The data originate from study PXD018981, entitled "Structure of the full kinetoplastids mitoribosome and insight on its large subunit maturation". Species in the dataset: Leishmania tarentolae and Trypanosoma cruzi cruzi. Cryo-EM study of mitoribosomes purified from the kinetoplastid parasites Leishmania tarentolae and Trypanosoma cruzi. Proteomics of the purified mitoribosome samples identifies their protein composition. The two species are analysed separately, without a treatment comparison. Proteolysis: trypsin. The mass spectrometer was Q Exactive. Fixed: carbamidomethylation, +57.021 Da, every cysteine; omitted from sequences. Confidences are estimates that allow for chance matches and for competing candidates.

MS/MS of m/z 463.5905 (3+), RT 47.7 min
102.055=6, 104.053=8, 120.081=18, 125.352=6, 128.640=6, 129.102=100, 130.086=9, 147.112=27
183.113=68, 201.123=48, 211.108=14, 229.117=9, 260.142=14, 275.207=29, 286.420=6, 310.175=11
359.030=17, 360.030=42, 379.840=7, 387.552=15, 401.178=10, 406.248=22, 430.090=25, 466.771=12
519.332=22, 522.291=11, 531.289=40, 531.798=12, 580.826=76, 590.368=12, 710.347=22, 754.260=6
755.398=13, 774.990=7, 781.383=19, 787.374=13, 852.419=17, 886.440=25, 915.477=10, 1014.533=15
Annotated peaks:
102.055 → a1+
104.053 → immonium M
129.102 → y1-H2O+
130.086 → y1-NH3+
147.112 → y1+
201.123 → a2+
211.108 → b2-H2O+
229.117 → b2+
260.142 → MK internal
275.207 → y2+
310.175 → b3-H2O+
387.552 → y10+++
401.178 → ERD internal
406.248 → y3+
466.771 → y8++
519.332 → y4+
522.291 → y9-H2O++
531.289 → y9++
580.826 → y10++
590.368 → y5+
710.347 → b6-H2O+
781.383 → b7-H2O+
852.419 → b8-H2O+
Peptide call: EVVERDAALMKK - near certain
Modifications: none
Molecular formula: C59H105N17O19S
Calculated mass: 1387.7493 Da
Explained intensity: 65%
Backbone bonds with an ion: 8 of 11
Residues the ladder does not order: E1-V2, R5-A7